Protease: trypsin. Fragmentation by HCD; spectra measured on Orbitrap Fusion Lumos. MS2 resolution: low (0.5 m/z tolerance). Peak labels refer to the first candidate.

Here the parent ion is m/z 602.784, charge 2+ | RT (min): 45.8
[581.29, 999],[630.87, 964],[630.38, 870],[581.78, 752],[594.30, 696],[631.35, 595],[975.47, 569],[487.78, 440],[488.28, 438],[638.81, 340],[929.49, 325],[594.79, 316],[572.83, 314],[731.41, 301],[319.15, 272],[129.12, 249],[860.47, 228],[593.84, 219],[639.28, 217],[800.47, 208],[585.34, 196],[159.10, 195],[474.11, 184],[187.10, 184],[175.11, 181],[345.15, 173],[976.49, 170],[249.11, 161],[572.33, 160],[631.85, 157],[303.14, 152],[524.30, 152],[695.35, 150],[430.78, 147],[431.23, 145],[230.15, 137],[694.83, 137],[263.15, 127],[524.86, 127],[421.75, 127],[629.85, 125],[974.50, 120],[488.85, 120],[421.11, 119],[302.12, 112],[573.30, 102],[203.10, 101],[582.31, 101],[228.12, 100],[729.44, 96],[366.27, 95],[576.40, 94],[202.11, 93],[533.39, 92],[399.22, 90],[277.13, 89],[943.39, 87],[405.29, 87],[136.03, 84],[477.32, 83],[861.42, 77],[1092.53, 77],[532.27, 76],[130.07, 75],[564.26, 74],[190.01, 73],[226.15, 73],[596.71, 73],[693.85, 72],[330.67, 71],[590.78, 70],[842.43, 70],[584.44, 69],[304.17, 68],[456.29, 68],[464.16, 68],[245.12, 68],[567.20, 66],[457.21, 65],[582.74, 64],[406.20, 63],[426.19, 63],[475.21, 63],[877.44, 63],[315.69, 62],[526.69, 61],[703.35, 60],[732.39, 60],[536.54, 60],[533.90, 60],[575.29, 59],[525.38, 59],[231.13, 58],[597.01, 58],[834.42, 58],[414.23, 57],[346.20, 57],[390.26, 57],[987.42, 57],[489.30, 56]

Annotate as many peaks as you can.
175.11 y1 +R, 304.17 y2 +E, 405.29 y3 +T, 533.39 y4 +K, 630.38 y5 +P, 315.69 y5^2, 731.41 y6 +T, 366.27 y6^2, 860.47 y7 +E, 430.78 y7^2, 975.47 y8 +D, 488.28 y8^2, 230.15 b1 +[+43.0058]-W, 345.15 b2 +D, 474.11 b3 +E, 575.29 b4 +T, 800.47 b6 +PK, 842.43 y7-18, 456.29 b3-18, 202.11 a1, 593.84 precursor-18^2, 159.10 immonium W, 475.21 b3 isotope, 732.39 y6 isotope, 861.42 y7 isotope, 976.49 y8 isotope

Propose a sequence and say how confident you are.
{"[+43.0058]-WDETPKTER": 0.90}

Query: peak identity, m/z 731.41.
mz=731.41; ion=y6; description=the last 6 residues (TPKTER), charge 1+

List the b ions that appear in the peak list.
b1, b2, b3, b4 and b6.

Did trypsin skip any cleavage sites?
The chain stayed uncut after K6, which makes 1.

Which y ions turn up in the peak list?
y1, y2, y3, y4, y5, y6, y7 and y8.